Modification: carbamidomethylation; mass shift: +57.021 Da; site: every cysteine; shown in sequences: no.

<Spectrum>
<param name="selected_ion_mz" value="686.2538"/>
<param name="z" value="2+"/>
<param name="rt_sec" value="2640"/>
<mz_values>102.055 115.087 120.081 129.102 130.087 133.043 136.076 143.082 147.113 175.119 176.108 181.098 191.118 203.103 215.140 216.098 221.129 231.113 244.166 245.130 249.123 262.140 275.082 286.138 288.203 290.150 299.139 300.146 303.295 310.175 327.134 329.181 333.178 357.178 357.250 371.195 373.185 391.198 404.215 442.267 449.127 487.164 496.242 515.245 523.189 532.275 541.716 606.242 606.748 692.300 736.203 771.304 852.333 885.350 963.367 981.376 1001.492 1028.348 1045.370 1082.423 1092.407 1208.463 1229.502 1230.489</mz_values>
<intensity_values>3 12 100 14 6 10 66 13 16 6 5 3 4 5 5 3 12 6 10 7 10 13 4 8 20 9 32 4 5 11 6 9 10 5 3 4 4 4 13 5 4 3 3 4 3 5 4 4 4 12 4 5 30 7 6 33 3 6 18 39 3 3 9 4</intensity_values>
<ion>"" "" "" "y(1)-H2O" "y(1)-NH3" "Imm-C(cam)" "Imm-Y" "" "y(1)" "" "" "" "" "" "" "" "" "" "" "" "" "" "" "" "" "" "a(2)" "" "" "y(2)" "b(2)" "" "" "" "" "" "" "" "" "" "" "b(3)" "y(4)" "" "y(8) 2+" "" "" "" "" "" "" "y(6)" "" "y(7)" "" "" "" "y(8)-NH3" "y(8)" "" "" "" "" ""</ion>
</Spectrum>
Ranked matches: {"YYCNCDADYK": "99%"}
Share of listed intensity explained: 29%
Bonds covered: 6 of 9
From protein: Contactin-associated protein-like 2 (CNTNAP2, Q9UHC6)
Taxon: Homo sapiens
Precursor neutral mass: 1370.493 Da

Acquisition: The biological material was derived from Homo sapiens. Non-targeted proteomics of post-mortem brain tissue from Parkinson's disease patients with a GBA1 mutation, idiopathic Parkinson's disease patients and matched controls. The study asks how protein levels and pathways differ between these groups across five brain regions. Recorded for this sample: material: brain tissue; clinical group: control. Cleavage enzyme: trypsin. Acquisition: HCD on Q Exactive HF.